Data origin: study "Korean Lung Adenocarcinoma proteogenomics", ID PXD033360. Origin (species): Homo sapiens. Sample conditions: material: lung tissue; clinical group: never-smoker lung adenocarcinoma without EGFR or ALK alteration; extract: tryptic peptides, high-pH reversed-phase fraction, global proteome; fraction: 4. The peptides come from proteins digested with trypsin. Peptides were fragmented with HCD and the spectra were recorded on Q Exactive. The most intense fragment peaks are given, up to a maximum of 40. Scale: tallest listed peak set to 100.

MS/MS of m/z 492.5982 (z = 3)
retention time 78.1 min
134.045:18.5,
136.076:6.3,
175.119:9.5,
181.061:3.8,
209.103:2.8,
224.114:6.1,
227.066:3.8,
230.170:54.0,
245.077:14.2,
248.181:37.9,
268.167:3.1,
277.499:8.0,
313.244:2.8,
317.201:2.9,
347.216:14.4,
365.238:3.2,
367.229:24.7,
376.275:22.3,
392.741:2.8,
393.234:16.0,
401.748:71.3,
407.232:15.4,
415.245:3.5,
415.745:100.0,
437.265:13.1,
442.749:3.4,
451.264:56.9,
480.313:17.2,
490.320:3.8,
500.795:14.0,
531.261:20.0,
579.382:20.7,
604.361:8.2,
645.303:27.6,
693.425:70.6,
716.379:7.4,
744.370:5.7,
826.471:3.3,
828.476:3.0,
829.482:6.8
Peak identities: 134.045 = y1; 209.103 = int HA; 230.170 = whole tag; 245.077 = y2-H2O; 347.216 = b4²⁺; 367.229 = b1; 407.232 = b5-NH3²⁺; 415.745 = b5²⁺; 442.749 = b6-NH3²⁺; 451.264 = b6²⁺; 480.313 = b2; 500.795 = b7²⁺; 579.382 = b3; 693.425 = b4
Match: [TMT6plex]-HIVNHAVVNED
Match confidence: 99%
Also possible: none in contention
Elemental formula: C61[13C]4H103N18[15N]O20
Error: -0.2 ppm
Explained intensity: 59%
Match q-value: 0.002
Protein: Kinesin-like protein KIF13B (KIF13B, Q9NQT8)
Protein positions: 352-362
Species: Homo sapiens
Observed mass: 1474.773 Da
Order taken from the database: V8-E10